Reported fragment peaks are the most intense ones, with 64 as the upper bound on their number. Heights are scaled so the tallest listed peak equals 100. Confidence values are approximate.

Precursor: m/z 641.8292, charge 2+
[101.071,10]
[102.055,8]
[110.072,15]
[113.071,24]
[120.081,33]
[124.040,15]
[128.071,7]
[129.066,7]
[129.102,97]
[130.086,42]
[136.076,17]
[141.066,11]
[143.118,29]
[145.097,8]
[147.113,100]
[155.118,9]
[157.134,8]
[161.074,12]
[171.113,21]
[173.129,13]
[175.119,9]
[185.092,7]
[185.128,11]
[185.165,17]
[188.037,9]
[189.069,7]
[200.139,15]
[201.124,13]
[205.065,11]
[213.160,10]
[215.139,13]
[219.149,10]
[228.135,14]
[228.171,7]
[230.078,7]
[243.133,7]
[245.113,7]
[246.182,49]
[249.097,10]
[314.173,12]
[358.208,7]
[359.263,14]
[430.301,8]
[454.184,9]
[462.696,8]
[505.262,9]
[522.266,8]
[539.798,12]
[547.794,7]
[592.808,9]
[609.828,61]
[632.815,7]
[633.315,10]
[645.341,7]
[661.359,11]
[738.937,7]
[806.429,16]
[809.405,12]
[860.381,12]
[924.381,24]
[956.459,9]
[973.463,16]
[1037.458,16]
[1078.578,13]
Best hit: GM(+15.99)GSKDNFALVK
Conf.: 99%
Could also be: n/a
Elemental formula: C55H91N15O18S | Monoisotopic mass: 1281.6387 Da | Intensity explained: 55% | Cleavages seen: 6 of 11 | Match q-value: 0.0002 | Protein match: Electron transfer flavoprotein FAD-binding domain protein (etfA, B0MCQ6) | Organism: Anaerostipes caccae | Observed mass: 1281.644 Da
Assignments:
147.113 y1+
129.102 y1-H2O+
609.828 p-CH4SO++
246.182 y2+
130.086 y1-NH3+
120.081 immonium F
924.381 b9+
1037.458 b10+
806.429 y7+
973.463 b10-CH4SO+
359.263 y3+
1078.578 y10+
860.381 b9-CH4SO+
539.798 y10++
141.066 b2-CH4SO+
205.065 b2+
633.315 p-NH3++
454.184 b9-NH3++
462.696 b9++
430.301 y4+
228.171 y2-H2O+
632.815 p-H2O++

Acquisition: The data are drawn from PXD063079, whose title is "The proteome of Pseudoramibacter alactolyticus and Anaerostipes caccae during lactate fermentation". The study's record names Anaerostipes caccae and Pseudoramibacter alactolyticus. Experimental condition: material: cells; time: mid-exponential phase. Digestion of the proteins employed trypsin. The instrument was Q Exactive, and the fragmentation method was HCD.